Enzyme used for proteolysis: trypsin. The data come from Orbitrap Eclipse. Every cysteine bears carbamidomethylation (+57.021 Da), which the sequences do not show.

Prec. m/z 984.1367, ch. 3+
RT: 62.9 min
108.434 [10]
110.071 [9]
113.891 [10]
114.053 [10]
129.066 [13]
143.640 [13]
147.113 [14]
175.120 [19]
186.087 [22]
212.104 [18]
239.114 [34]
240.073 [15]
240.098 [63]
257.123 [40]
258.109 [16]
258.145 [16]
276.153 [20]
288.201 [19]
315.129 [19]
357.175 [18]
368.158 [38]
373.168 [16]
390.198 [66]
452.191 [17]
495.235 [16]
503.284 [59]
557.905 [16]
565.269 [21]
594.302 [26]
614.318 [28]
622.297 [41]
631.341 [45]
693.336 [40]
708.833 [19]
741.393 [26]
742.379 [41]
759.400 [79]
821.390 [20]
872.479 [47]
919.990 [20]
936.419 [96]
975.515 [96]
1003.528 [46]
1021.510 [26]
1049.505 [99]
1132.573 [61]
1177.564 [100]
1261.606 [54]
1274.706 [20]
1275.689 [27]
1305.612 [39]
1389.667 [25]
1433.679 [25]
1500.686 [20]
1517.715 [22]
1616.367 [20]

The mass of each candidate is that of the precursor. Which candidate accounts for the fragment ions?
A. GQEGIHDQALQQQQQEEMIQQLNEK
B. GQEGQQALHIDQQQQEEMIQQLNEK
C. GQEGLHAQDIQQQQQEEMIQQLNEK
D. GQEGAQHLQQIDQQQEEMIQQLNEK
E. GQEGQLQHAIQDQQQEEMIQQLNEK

Answer: C
Count of matched b and y ions: 20 for A, 17 for B, 22 for C, 17 for D and 16 for E.

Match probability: 0.99
Ions assigned: imm H (110.071), y1 (147.113), b2 (186.087), int(QE-H2O) (240.098), int(QQ) (257.123), int(QE) (258.109), y2-H2O (258.145), y2 (276.153), b3 (315.129), int(QDI) (357.175), y3-NH3 (373.168), y3 (390.198), int(HAQD) (452.191), y4 (503.284), a6 (594.302), y5-NH3 (614.318), b6 (622.297), y5 (631.341), b7 (693.336), b13-NH3++ (708.833), y6-H2O (741.393), y6-NH3 (742.379), y6 (759.400), b8 (821.390), y7 (872.479), b9 (936.419), y8 (1003.528), a10 (1021.510), b10 (1049.505), y9 (1132.573), b11 (1177.564), y10 (1261.606), b12 (1305.612), y11 (1389.667), b13 (1433.679), y12-NH3 (1500.686), y12 (1517.715)